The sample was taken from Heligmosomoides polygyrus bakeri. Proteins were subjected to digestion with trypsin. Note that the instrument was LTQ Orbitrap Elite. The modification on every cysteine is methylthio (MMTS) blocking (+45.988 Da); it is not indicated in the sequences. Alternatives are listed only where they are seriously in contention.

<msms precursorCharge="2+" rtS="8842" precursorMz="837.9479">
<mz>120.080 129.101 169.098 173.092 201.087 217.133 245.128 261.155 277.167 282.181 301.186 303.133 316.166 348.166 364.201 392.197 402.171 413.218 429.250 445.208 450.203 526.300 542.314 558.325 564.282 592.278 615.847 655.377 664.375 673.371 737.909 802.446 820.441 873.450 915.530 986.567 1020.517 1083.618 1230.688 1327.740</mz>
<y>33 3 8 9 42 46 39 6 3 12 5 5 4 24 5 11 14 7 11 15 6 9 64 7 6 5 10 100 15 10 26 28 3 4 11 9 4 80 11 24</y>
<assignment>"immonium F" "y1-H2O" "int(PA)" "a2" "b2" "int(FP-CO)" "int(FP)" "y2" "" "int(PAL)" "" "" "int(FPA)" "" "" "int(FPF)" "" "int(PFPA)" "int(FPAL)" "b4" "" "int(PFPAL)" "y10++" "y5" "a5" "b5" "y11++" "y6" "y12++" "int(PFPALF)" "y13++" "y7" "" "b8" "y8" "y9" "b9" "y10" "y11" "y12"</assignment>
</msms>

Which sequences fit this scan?
AEFPFPALFPPLSNK
Match confidence: 99%
Close rivals: none found

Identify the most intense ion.
The m/z 655.377 peak is y6, meaning the last 6 residues (PPLSNK), charge 1+.

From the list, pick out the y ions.
y2, y5, y6, y7, y8, y9, y10, y11, y12 and y13.

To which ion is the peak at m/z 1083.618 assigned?
Identity of m/z 1083.618: y10 - the last 10 residues (PALFPPLSNK), charge 1+.